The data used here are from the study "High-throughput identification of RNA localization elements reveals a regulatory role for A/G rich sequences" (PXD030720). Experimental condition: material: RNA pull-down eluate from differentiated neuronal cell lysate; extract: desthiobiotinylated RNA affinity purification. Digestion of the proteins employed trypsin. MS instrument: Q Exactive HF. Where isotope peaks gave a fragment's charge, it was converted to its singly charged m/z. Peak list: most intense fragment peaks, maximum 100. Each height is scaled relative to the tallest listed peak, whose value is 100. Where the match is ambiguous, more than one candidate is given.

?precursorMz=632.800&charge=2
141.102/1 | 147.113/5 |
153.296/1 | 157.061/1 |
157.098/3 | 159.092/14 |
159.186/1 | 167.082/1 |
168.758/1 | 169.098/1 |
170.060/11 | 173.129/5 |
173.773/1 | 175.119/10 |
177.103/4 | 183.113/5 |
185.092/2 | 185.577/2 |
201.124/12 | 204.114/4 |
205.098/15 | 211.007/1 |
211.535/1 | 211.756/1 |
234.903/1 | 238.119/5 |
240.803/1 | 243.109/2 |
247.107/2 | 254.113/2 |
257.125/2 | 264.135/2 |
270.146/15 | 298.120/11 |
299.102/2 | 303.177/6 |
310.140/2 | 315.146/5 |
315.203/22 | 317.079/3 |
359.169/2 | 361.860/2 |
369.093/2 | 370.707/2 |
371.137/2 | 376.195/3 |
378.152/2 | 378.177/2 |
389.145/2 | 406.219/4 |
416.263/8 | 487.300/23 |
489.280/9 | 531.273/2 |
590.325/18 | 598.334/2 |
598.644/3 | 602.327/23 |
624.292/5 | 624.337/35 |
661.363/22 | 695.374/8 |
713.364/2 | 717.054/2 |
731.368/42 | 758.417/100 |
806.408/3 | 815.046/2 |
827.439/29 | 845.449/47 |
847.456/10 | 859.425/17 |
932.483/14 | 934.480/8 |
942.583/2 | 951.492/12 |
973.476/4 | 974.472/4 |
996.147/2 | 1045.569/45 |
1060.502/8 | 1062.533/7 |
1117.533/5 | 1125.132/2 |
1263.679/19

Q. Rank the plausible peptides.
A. FGSNQEDALQR, confident

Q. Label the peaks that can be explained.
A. 731.368 [y6]; 602.327 [y5]; 487.300 [y4]; 859.425 [y7]; 205.098 [b2]; 175.119 [y1]; 1060.502 [y9]; 416.263 [y3]; 303.177 [y2]; 1117.533 [y10]; 624.292 [precursor-NH3^2]; 974.472 [y8 13C]; 973.476 [y8]; 177.103 [a2]; 713.364 [y6-H2O]; 264.135 [a3]; 389.145 [b4-NH3]

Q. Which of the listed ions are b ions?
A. b2.

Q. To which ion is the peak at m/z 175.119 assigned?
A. The signal at m/z 175.119 is annotated y1: the last residue (R), charge 1+.